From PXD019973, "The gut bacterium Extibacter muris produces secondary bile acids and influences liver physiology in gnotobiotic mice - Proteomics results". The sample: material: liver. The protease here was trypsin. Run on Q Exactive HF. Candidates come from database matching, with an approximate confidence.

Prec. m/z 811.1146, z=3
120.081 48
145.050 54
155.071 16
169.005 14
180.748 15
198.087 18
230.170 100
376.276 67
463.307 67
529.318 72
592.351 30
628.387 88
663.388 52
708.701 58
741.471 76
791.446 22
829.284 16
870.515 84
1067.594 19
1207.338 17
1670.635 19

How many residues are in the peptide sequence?
A total of 18 residues.

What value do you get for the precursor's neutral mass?
2430.322 Da; that is (m/z − 1.00728) times 3.

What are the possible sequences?
* (+229.16)-LADVLEQSLEELAQAESK(+229.16) (99%)

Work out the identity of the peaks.
tag ion = 230.170; y1 = 376.276; y2 = 463.307; b3 = 529.318; y3 = 592.351; b4 = 628.387; y4 = 663.388; b5 = 741.471; y5 = 791.446; b6 = 870.515; b8-18 = 1067.594

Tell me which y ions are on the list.
y1, y2, y3, y4 and y5.